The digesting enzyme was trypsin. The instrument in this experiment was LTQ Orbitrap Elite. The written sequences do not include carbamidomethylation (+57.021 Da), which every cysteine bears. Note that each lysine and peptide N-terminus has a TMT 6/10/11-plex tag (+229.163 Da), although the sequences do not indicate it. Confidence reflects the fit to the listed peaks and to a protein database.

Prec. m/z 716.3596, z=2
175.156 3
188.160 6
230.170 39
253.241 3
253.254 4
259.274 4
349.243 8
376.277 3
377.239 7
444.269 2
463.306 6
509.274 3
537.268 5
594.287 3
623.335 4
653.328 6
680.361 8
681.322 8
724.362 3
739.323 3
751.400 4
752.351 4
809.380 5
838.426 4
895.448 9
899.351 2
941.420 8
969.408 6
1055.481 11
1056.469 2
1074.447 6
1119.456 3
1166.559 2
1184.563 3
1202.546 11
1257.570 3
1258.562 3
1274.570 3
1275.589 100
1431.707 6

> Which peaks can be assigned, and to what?
  230.170 cleaved tag
  349.243 a(1)
  376.277 y(1)
  377.239 b(1)
  463.306 y(2)
  509.274 a(2)
  537.268 b(2)
  594.287 b(3)
  623.335 y(3)
  653.328 a(4)
  680.361 y(4)
  681.322 b(4)
  724.362 a(5)
  751.400 y(5)
  752.351 b(5)
  809.380 b(6)
  838.426 y(6)
  895.448 y(7)
  941.420 a(7)
  969.408 b(7)
  1055.481 y(8)
  1431.707 precursor

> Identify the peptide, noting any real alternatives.
1. FCGSAGCSK (near certain, 99%)

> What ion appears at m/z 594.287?
The signal at m/z 594.287 is annotated b(3): the first 3 residues (FCG), charge 1+.

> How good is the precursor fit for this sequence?
Theory gives m/z 716.3599; the error is then -0.4 ppm.

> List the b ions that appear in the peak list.
b1, b2, b3, b4, b5, b6 and b7.